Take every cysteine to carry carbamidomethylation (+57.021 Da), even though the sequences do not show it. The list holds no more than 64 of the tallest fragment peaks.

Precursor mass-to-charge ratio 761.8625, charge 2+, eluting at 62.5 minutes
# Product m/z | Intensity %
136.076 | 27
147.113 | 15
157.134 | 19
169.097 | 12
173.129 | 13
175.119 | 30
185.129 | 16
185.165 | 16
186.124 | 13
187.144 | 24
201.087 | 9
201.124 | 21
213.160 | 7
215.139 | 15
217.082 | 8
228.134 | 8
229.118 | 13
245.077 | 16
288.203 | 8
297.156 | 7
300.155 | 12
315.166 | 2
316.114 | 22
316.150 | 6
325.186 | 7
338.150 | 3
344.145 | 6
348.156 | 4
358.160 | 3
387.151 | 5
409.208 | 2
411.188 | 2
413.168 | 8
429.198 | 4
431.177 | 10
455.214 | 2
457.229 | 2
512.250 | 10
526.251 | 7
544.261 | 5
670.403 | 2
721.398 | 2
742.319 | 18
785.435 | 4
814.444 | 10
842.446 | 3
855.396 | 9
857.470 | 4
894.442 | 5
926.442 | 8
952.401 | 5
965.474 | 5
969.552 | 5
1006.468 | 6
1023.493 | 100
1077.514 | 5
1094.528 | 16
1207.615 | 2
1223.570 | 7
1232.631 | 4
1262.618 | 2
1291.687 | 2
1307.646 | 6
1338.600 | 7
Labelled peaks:
- 157.13: a2
- 169.10: internal AP
- 175.12: y1
- 185.13: b2
- 201.09: internal EA
- 201.12: internal LD-CO
- 217.08: internal DE-CO
- 229.12: internal LD
- 245.08: internal DE
- 300.16: b3
- 316.11: internal DEA
- 338.15: y2
- 358.16: internal LDE
- 411.19: b4-H2O
- 413.17: internal DEAP
- 429.20: b4
- 455.21: y7-NH3++
- 512.25: y8++
- 742.32: y5
- 855.40: y6
- 926.44: y7
- 1006.47: y8-NH3
- 1023.49: y8
- 1094.53: y9
- 1223.57: y10
- 1338.60: y11
Hits:
  ALDEAPAIFQEM(diox)R (confidence 0.90)
Modified residues: dioxidation on M12
Monoisotopic mass: 1521.7133 Da
Mass error: -1.9 ppm
Explained intensity: 58%
Bond coverage: 9 of 12
Neutral mass: 1521.710 Da

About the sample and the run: Enzyme: trypsin. Spectrometer: Q Exactive.